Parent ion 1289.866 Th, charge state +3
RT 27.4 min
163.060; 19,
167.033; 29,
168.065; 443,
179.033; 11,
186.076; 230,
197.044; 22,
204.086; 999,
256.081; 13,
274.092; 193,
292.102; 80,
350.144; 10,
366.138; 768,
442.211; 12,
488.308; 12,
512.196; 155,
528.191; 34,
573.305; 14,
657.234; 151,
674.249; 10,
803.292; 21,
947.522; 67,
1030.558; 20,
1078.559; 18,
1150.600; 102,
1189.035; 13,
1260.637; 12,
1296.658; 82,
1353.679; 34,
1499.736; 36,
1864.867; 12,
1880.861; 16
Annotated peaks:
m/z 488.308: y(4)
m/z 573.305: b(5)
m/z 442.211: b(4)-H2O
m/z 168.065: HexNAc-2H2O oxonium
m/z 186.076: HexNAc-H2O oxonium
m/z 204.086: HexNAc oxonium
m/z 274.092: NeuAc-H2O oxonium
m/z 292.102: NeuAc oxonium
m/z 366.138: HexHexNAc oxonium
m/z 512.196: HexHexNAcFuc oxonium
m/z 528.191: Hex2HexNAc oxonium
m/z 657.234: HexHexNAcNeuAc oxonium
m/z 947.522: Y0
m/z 1150.600: Y1
m/z 1296.658: Y1+Fuc
m/z 1353.679: Y2
m/z 1499.736: Y2+Fuc
Candidate: N[Glycan:HexNAc6Hex6Fuc1NeuAc2]MTLLVEK selected as M+1
Assignment confidence: probable
Mods: an N-glycan of composition HexNAc6Hex6Fuc1NeuAc2 on N1
Theoretical neutral mass: 3865.5577 Da
Explained intensity: 94%
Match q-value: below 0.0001
Order taken from the database: N1-L4, V6-K8

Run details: Cleavage enzyme: trypsin. Fragmentation technique: HCD.